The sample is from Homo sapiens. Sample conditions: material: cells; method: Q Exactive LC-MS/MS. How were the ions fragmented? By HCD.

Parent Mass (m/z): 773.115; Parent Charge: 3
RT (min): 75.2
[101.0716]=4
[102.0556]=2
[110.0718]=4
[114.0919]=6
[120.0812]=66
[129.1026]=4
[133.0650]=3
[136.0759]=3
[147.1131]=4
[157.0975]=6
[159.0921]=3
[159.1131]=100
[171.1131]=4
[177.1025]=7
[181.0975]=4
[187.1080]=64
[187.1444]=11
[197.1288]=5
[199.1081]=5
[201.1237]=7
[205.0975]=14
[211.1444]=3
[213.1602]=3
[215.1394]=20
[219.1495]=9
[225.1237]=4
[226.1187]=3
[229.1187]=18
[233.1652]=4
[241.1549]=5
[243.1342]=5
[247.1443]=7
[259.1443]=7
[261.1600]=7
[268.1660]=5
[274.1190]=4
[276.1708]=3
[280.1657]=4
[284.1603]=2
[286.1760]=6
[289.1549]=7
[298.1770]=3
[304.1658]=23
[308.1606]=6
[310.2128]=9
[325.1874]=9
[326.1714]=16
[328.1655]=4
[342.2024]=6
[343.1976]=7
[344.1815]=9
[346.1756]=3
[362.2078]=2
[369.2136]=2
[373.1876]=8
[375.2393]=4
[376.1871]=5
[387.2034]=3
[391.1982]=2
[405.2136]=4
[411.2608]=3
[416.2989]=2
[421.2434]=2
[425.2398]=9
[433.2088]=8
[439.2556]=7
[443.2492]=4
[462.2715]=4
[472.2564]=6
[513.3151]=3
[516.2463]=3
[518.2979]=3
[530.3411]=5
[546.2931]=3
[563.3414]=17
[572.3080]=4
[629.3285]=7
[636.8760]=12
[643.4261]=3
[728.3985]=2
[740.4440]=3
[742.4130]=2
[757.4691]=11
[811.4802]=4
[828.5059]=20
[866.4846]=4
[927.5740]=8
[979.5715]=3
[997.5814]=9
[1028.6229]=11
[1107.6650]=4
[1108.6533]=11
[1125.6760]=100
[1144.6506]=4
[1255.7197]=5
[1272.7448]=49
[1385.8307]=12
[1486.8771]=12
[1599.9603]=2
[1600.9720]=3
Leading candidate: SVVGFVELTIFPTVANLNRIK, confident
From protein: Transcription initiation factor TFIID subunit 2 (TAF2, Q6P1X5); Stretches of unproven order: S1-V2, F5-E7, R19-I20
Fragment matches: 102.06 (Imm-E) | 120.08 (Imm-F) | 129.10 (y1-H2O) | 147.11 (y1) | 157.10 (int. VG) | 159.11 (a2) | 171.11 (int. VA) | 177.10 (int. GF-CO) | 181.10 (int. PT-H2O) | 187.11 (b2) | 187.14 (int. LT-CO) | 197.13 (int. LT-H2O) | 199.11 (int. PT) | 201.12 (int. TV) | 205.10 (int. GF) | 215.14 (int. LT) | 219.15 (int. FV-CO) | 225.12 (int. EL-H2O) | 229.12 (int. VE) | 233.17 (int. IF-CO) | 243.13 (int. EL) | 247.14 (int. FV) | 261.16 (int. IF) | 268.17 (b3-H2O) | 280.17 (int. PTV-H2O) | 286.18 (b3) | 298.18 (int. PTV) | 304.17 (int. VGF) | 325.19 (b4-H2O) | 326.17 (int. ELT-H2O) | 328.17 (int. FPT-H2O) | 342.20 (int. VEL) | 343.20 (b4) | 344.18 (int. ELT) | 346.18 (int. FPT) | 362.21 (int. TIF) | 369.21 (int. PTVA) | 376.19 (int. FVE) | 416.30 (y3) | 433.21 (int. GFVE) | 443.25 (int. VELT) | 472.26 (b5-H2O) | 513.32 (y4-NH3) | 530.34 (y4) | 563.34 (y10^2) | 636.88 (y11^2) | 643.43 (y5) | 740.44 (y6-NH3) | 757.47 (y6) | 811.48 (y7-NH3) | 828.51 (y7) | 927.57 (y8) | 1028.62 (y9) | 1107.67 (y10-H2O) | 1108.65 (y10-NH3) | 1125.68 (y10) | 1255.72 (y11-NH3) | 1272.74 (y11) | 1385.83 (y12) | 1486.88 (y13) | 1599.96 (y14) | 1600.97 (y14 isotope)